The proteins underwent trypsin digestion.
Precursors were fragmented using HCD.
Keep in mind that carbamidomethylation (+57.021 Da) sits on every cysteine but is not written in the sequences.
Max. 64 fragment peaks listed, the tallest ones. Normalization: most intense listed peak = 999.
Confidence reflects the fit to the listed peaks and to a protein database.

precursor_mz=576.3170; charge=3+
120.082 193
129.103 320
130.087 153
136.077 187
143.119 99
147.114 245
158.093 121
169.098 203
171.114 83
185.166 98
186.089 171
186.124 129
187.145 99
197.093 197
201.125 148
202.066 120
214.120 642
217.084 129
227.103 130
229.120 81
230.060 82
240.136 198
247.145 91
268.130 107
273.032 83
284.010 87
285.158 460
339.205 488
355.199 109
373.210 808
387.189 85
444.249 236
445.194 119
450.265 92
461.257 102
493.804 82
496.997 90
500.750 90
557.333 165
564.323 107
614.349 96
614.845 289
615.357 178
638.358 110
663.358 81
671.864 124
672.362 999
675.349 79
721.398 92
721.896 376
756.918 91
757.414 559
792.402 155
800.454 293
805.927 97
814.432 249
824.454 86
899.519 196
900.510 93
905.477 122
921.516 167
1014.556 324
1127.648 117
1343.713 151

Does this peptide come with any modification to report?
Yes, list deamidation on N8.

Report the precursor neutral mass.
Result 1725.929 Da; calc: (m/z − 1.00728) × 3.

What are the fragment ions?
{"y1 +K": 147.114, "y3 +PE": 373.210, "y4 +A": 444.249, "y5 +I": 557.333, "y6 +D": 672.362, "y7 +K": 800.454, "y8 +V": 899.519, "y8 2+": 450.265, "y9 +N[Deamidated]": 1014.556, "y10 +L": 1127.648, "y10 2+": 564.323, "y11 2+ +T": 614.845, "y12 +D": 1343.713, "y13 2+ +V": 721.896, "y14 2+ +A": 757.414, "y15 2+ +N": 814.432, "b2 +VN": 214.120, "b3 +A": 285.158, "y1-H2O": 129.103, "y1-NH3": 130.087, "y3-H2O": 355.199, "y12-H2O 2+": 663.358, "y15-NH3 2+": 805.927, "b2-NH3": 197.093, "b3-NH3": 268.130, "a2": 186.124, "internal AV-CO": 143.119, "internal NA-CO": 158.093, "internal AP": 169.098, "internal AV": 171.114, "internal NA": 186.089, "internal LN[Deamidated]-CO": 201.125, "internal DT": 217.084, "internal PE": 227.103, "internal LN[Deamidated]": 229.120, "internal AVDT": 387.189, "internal DTLN[Deamidated]": 445.194}

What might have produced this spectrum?
VNAVDTLN[Deamidated]VKDIAPEK 0.99

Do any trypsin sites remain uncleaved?
Uncut after K10; total 1.

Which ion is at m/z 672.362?
m/z 672.362, ion y6, the last 6 residues (DIAPEK), charge 1+.